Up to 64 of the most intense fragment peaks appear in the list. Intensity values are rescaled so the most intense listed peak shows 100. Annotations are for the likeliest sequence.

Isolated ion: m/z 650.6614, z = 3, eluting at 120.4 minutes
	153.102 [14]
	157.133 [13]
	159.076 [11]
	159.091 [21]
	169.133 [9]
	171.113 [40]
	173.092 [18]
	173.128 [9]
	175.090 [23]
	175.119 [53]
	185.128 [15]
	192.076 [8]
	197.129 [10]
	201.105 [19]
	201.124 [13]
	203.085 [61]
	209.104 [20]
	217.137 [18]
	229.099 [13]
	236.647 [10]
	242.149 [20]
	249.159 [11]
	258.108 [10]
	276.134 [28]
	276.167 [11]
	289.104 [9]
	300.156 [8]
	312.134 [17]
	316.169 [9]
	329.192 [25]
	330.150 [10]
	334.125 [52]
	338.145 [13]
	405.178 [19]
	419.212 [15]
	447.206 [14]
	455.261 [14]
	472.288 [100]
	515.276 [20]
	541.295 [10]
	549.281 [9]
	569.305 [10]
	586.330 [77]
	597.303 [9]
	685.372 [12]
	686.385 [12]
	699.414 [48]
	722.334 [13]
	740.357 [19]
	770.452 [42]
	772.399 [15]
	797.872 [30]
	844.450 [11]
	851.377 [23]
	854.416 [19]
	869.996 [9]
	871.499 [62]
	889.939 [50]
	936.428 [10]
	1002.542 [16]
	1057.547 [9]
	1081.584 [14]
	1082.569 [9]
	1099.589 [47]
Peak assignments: 472.288 y_4, 586.330 y_5, 871.499 y_8, 203.085 b_2, 175.119 y_1, 334.125 b_3, 699.414 y_6, 1099.589 y_10, 770.452 y_7, 276.134 FQ internal, 175.090 a_2, 851.377 b_7, 405.178 FQE internal, 201.105 PM-CO internal, 173.092 TA internal, 1002.542 y_9, 419.212 a_4, 185.128 AL internal, 1081.584 y_10-H2O, 455.261 y_4-NH3, 447.206 b_4, 722.334 b_6, 157.133 AL-CO internal, 229.099 PM internal, 201.124 VT internal, 276.167 y_2, 236.647 y_4(2+), 541.295 y_10-H2O(2+), 258.108 QE internal, 197.129 PV internal, 569.305 y_5-NH3, 330.150 PMT internal, 1082.569 y_10-NH3, 173.128 VT-CO internal, 316.169 AMI internal, 169.133 PV-CO internal
Best hit: MAMIFQEPMTALNPVTR, probability 99%
Chemical formula: C85H140N22O24S3
Calculated mass: 1948.9573 Da
Error: +2.6 ppm
Bonds covered: 13 of 16
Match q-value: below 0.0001
From protein: Oligopeptide ABC transporter, ATP-binding protein (SPO1213, Q5LU45)
Position in protein: 104-120
Precursor neutral mass: 1948.962 Da
Residues the ladder does not order: M1-A2, F5-Q6, P14-V15

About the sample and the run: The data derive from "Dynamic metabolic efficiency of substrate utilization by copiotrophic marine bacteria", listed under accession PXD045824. Species in the dataset: Alteromonas macleodii and Ruegeria pomeroyi DSS-3. The enzyme used for digestion was trypsin. Instrument = Orbitrap Fusion.